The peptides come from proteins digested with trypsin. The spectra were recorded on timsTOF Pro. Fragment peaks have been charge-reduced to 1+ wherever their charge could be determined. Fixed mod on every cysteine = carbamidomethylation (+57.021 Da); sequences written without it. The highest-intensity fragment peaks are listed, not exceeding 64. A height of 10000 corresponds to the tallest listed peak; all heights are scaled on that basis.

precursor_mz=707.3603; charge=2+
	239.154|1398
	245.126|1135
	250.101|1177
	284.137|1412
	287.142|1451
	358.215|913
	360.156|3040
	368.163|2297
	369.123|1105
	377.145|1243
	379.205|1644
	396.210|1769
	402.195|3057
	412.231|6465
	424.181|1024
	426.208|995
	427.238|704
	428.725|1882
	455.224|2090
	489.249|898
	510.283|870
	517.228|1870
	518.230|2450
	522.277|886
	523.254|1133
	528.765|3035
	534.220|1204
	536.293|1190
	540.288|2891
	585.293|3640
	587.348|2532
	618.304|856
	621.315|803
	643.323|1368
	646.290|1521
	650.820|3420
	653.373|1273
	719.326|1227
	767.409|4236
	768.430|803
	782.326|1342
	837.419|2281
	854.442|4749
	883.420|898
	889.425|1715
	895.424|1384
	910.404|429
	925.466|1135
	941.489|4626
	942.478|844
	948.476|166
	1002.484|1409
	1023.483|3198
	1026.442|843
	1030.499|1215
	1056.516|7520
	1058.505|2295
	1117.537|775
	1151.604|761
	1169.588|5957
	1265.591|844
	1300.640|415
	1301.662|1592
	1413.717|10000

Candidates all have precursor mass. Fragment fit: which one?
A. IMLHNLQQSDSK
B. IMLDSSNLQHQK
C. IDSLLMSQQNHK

Candidate B, IMLDSSNLQHQK. Matches (b and y ions) = 7 for A, 14 for B and 2 for C.

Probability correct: 99%
Fragment matches: 358.215: b(3), 360.156: int MLD, 402.195: int SSNL, 412.231: y(3), 455.224: b(4)-H2O, 522.277: y(4)-H2O, 523.254: y(4)-NH3, 528.765: y(9)++, 540.288: y(4), 585.293: y(10)++, 650.820: y(11)++, 653.373: y(5), 767.409: y(6), 837.419: y(7)-NH3, 854.442: y(7), 941.489: y(8), 1002.484: b(9), 1056.516: y(9), 1169.588: y(10), 1300.640: y(11), 1413.717: precursor